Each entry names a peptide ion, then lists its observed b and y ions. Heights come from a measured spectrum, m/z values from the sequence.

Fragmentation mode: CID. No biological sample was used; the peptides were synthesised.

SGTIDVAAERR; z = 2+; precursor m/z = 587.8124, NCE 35
(175.1190, 7) y1+
(246.1084, 4) b3+
(301.6721, 2) y5++
(331.2201, 26) y2+
(351.2063, 100) y6++
(359.1925, 1) b4+
(408.7198, 5) y7++
(460.2627, 2) y3+
(465.2618, 3) y8++
(474.2195, 6) b5+
(515.7856, 6) y9++
(531.2997, 4) y4+
(544.2964, 2) y10++
(573.2878, 5) b6+
(602.3369, 6) y5+
(644.3250, 2) b7+
(701.4053, 13) y6+
(715.3621, 2) b8+
(816.4323, 4) y7+
(844.4047, 6) b9+
(929.5163, 1) y8+
(1000.5058, 13) b10+
(1030.5640, 1) y9+
(1087.5854, 1) y10+

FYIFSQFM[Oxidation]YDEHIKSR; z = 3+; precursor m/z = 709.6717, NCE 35
(262.1510, 2) y2+
(311.1390, 22) b2+
(320.6981, 1) y5++
(385.2194, 3) y6++
(390.2459, 2) y3+
(424.2231, 7) b3+
(503.3300, 1) y4+
(524.2645, 5) y8++
(571.2915, 6) b4+
(597.7822, 9) y9++
(640.3889, 3) y5+
(658.3235, 4) b5+
(671.3165, 9) y10++
(735.3457, 6) y11++
(769.4315, 1) y6+
(778.8618, 44) y12++
(786.3821, 2) b6+
(812.8425, 3) b12++
(852.3959, 72) y13++
(869.3845, 5) b13++
(884.4584, 4) y7+
(908.9380, 100) y14++
(933.4320, 16) b14++
(933.4505, 16) b7+
(976.9480, 4) b15++
(990.4697, 7) y15++
(1047.5217, 9) y8+
(1080.4860, 1) b8+
(1194.5571, 1) y9+
(1243.5492, 3) b9+
(1358.5762, 1) b10+

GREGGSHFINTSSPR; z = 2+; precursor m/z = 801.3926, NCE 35
(272.1717, 19) y2+
(341.1568, 11) b7++
(343.1725, 16) b3+
(359.2037, 16) y3+
(400.1939, 12) b4+
(414.6910, 4) b8++
(446.2358, 15) y4+
(457.2154, 63) b5+
(461.2431, 5) y8++
(471.2330, 5) b9++
(528.2545, 17) b10++
(529.7725, 20) y9++
(544.2474, 13) b6+
(547.2834, 24) y5+
(573.2885, 24) y10++
(578.7783, 17) b11++
(601.7993, 10) y11++
(622.2944, 5) b12++
(630.3100, 31) y12++
(661.3264, 62) y6+
(665.8104, 8) b13++
(681.3063, 21) b7+
(714.3367, 14) b14++
(772.8818, 33) y14++
(774.4105, 100) y7+
(828.3748, 14) b8+
(921.4789, 70) y8+
(941.4588, 40) b9+
(1055.5017, 24) b10+
(1058.5377, 40) y9+
(1145.5698, 11) y10+
(1156.5494, 9) b11+
(1202.5913, 7) y11+
(1243.5814, 14) b12+
(1259.6127, 47) y12+
(1330.6134, 22) b13+
(1388.6553, 39) y13+
(1427.6663, 17) b14+

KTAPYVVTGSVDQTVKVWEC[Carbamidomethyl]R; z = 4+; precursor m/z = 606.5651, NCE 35
(175.1190, 3) y1+
(230.1499, 1) b2+
(281.1552, 1) b5++
(293.1498, 2) y6+++
(301.1870, 3) b3+
(325.6394, 3) y4++
(326.1726, 2) y7+++
(330.6894, 7) b6++
(335.1496, 4) y2+
(375.1736, 3) y5++
(380.2236, 21) b7++
(398.2398, 2) b4+
(430.7475, 26) b8++
(439.2211, 4) y6++
(440.8837, 6) y10+++
(459.2582, 10) b9++
(464.1922, 11) y3+
(502.7742, 9) b10++
(502.9172, 9) y12+++
(521.9243, 9) y13+++
(552.3084, 18) b11++
(555.6069, 46) y14+++
(558.9736, 12) b16+++
(561.3031, 18) b5+
(588.6297, 89) y15+++
(591.9963, 33) b17+++
(603.3084, 1) y9++
(621.6525, 6) y16+++
(650.2715, 15) y4+
(654.0228, 11) b18+++
(660.3715, 56) b6+
(660.8219, 56) y10++
(708.3578, 9) y18+++
(710.3561, 29) y11++
(724.3750, 17) b14++
(732.0369, 8) y19+++
(749.3399, 8) y5+
(750.3806, 8) b20+++
(753.8721, 21) y12++
(759.4399, 32) b7+
(765.7194, 21) y20+++
(782.3828, 100) y13++
(832.9067, 77) y14++
(837.9567, 5) b16++
(860.4876, 5) b8+
(877.4349, 3) y6+
(882.4409, 15) y15++
(887.4909, 16) b17++
(917.5091, 2) b9+
(931.9751, 1) y16++
(976.5033, 1) y7+
(980.5306, 1) b18++
(1004.5411, 2) b10+
(1013.5068, 5) y17++
(1077.5510, 1) y8+
(1097.5516, 1) y19++
(1103.6095, 1) b11+
(1218.6365, 1) b12+

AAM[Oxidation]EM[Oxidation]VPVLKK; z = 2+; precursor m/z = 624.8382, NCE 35
(275.2078, 20) y2+
(290.1169, 11) b3+
(342.2444, 4) y6++
(388.2918, 16) y3+
(415.7621, 5) y7++
(419.1595, 7) b4+
(480.2834, 9) y8++
(487.3603, 6) y4+
(551.7854, 8) b10++
(553.8010, 63) y9++
(566.1949, 22) b5+
(584.4130, 100) y5+
(589.3196, 32) y10++
(665.2633, 38) b6+
(683.4814, 25) y6+
(762.3161, 3) b7+
(830.5168, 27) y7+
(861.3845, 26) b8+
(959.5594, 39) y8+
(974.4686, 50) b9+
(1102.5635, 23) b10+
(1106.5948, 6) y9+

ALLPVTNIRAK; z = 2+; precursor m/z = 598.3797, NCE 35
(185.1284, 4) b2+
(218.1499, 1) y2+
(298.2125, 5) b3+
(301.1927, 1) y5++
(351.7165, 1) y6++
(374.2510, 2) y3+
(395.2653, 1) b4+
(401.2507, 1) y7++
(449.7771, 100) y8++
(487.3351, 2) y4+
(489.8084, 1) b9++
(494.3337, 1) b5+
(506.3191, 36) y9++
(525.3269, 1) b10++
(562.8611, 1) y10++
(601.3780, 1) y5+
(702.4257, 10) y6+
(709.4243, 1) b7+
(801.4941, 4) y7+
(822.5084, 1) b8+
(898.5469, 43) y8+
(978.6095, 1) b9+
(1011.6309, 2) y9+
(1049.6466, 1) b10+

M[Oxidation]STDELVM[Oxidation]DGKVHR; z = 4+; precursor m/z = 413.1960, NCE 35
(137.7536, 1) y3+++
(175.1190, 7) y1+
(199.4591, 1) y5+++
(206.1268, 1) y3++
(235.0747, 2) b2+
(270.1743, 1) y4++
(286.8132, 5) y7+++
(298.6850, 5) y5++
(312.1779, 3) y2+
(319.8360, 18) y8+++
(336.1224, 3) b3+
(356.1985, 12) y6++
(357.5307, 20) y9+++
(429.7162, 35) y7++
(451.1493, 7) b4+
(472.5698, 4) y12+++
(479.2504, 100) y8++
(501.5804, 6) y13+++
(535.7924, 13) y9++
(580.1919, 23) b5+
(596.3627, 1) y5+
(600.3137, 4) y10++
(620.2652, 1) b11++
(693.2760, 8) b6+
(708.3510, 1) y12++
(711.3896, 1) y6+
(738.3289, 1) b13++
(792.3444, 1) b7+
(939.3798, 1) b8+

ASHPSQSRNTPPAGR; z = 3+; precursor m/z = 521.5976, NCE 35
(159.0764, 1) b2+
(175.1190, 1) y1+
(200.6188, 1) y4++
(232.1404, 1) y2+
(249.1452, 1) y5++
(296.1353, 8) b3+
(299.6690, 1) y6++
(303.1775, 1) y3+
(393.1881, 1) b4+
(400.2303, 1) y4+
(426.2096, 4) b8++
(434.7410, 1) y8++
(478.2570, 2) y9++
(480.2201, 1) b5+
(497.2831, 2) y5+
(533.7549, 3) b10++
(542.2863, 1) y10++
(585.8024, 4) y11++
(598.3307, 1) y6+
(608.2787, 1) b6+
(634.3287, 100) y12++
(666.3262, 1) b13++
(695.3107, 1) b7+
(712.3737, 1) y7+
(746.3742, 1) y14++
(868.4748, 1) y8+
(965.4548, 1) b9+

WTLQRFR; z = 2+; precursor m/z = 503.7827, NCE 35
(175.1190, 77) y1+
(288.1343, 37) b2+
(303.6772, 12) y4++
(322.1874, 56) y2+
(343.1927, 12) b5++
(360.2192, 52) y5++
(410.7430, 79) y6++
(416.7269, 12) b6++
(478.2885, 51) y3+
(529.2769, 9) b4+
(606.3470, 31) y4+
(685.3780, 57) b5+
(719.4311, 44) y5+
(820.4788, 18) y6+
(832.4464, 100) b6+

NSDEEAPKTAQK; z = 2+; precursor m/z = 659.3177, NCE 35
(202.0822, 7) b2+
(275.1714, 4) y2+
(317.1092, 6) b3+
(346.2085, 7) y3+
(372.2242, 4) y7++
(436.1932, 1) b8++
(436.7455, 5) y8++
(446.1518, 11) b4+
(447.2562, 20) y4+
(486.7171, 3) b9++
(501.2667, 24) y9++
(522.2357, 5) b10++
(558.7802, 40) y10++
(575.1943, 23) b5+
(575.3511, 23) y5+
(586.2650, 3) b11++
(602.2962, 43) y11++
(646.2314, 19) b6+
(672.4039, 100) y6+
(743.2842, 72) b7+
(743.4410, 72) y7+
(871.3792, 3) b8+
(872.4836, 42) y8+
(972.4269, 6) b9+
(1001.5262, 21) y9+
(1043.4640, 8) b10+
(1116.5531, 14) y10+
(1171.5226, 15) b11+
(1203.5852, 1) y11+

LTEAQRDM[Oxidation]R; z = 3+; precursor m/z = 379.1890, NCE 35
(175.1190, 2) y1+
(215.1390, 16) b2+
(219.0943, 1) y3++
(297.1448, 2) y4++
(322.1544, 9) y2+
(344.1816, 4) b3+
(350.1928, 1) b6++
(361.1741, 33) y5++
(396.6927, 24) y6++
(407.7063, 6) b7++
(415.2187, 4) b4+
(437.1813, 4) y3+
(461.2140, 100) y7++
(481.2240, 2) b8++
(511.7378, 41) y8++
(543.2773, 1) b5+
(593.2824, 1) y4+

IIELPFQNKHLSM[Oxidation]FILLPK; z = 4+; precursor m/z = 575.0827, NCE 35
(179.1284, 1) y3++
(227.1754, 6) b2+
(244.1656, 2) y2+
(292.2125, 1) y5++
(356.2180, 1) b3+
(357.2496, 2) y3+
(439.2644, 1) y7++
(445.2591, 1) b11+++
(448.2687, 1) y11+++
(469.3021, 2) b4+
(470.3337, 3) y4+
(474.2697, 1) b12+++
(486.2830, 1) y12+++
(523.2816, 1) b13+++
(539.3224, 3) y9++
(542.3135, 3) b9++
(566.3548, 14) b5+
(577.9920, 1) y14+++
(583.4178, 1) y5+
(609.9990, 5) b15+++
(610.3429, 5) y15+++
(610.8430, 10) b10++
(648.0376, 12) y16+++
(667.3850, 1) b11++
(685.3884, 22) b17+++
(691.0518, 100) y17+++
(713.4232, 2) b6+
(717.7393, 1) b18+++
(728.7465, 33) y18+++
(728.9209, 33) y12++
(730.4861, 1) y6+
(784.4187, 1) b13++
(792.9501, 1) y13++
(841.4818, 1) b7+
(857.9529, 1) b14++
(866.4844, 1) y14++
(877.5215, 1) y7+
(915.0107, 3) y15++
(955.5247, 1) b8+
(964.5536, 1) y8+
(971.5528, 1) y16++
(1027.5790, 1) b17++
(1077.6377, 1) y9+
(1083.6198, 1) b9+
(1214.6965, 1) y10+
(1342.7915, 1) y11+

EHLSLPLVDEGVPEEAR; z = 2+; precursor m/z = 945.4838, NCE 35
(267.1088, 1) b2+
(375.1987, 2) y3+
(380.1928, 8) b3+
(445.2607, 1) b8++
(467.2249, 3) b4+
(501.2303, 1) y9++
(504.2412, 1) y4+
(550.7646, 1) y10++
(567.2955, 1) b10++
(580.3090, 18) b5+
(601.2940, 51) y5+
(607.3066, 1) y11++
(645.3405, 1) b12++
(655.8329, 2) y12++
(677.3617, 1) b6+
(700.3624, 3) y6+
(712.3750, 1) y13++
(755.8910, 1) y14++
(757.3839, 8) y7+
(758.3881, 4) b14++
(790.4457, 2) b7+
(812.4330, 2) y15++
(858.4280, 1) b16++
(886.4265, 13) y8+
(889.5142, 9) b8+
(1001.4534, 21) y9+
(1004.5411, 5) b9+
(1100.5219, 7) y10+
(1133.5837, 4) b10+
(1190.6052, 1) b11+
(1213.6060, 3) y11+
(1289.6736, 23) b12+
(1310.6587, 100) y12+
(1386.7263, 1) b13+
(1423.7427, 7) y13+
(1510.7748, 11) y14+
(1515.7689, 1) b14+
(1623.8589, 6) y15+
(1644.8115, 1) b15+
(1715.8486, 1) b16+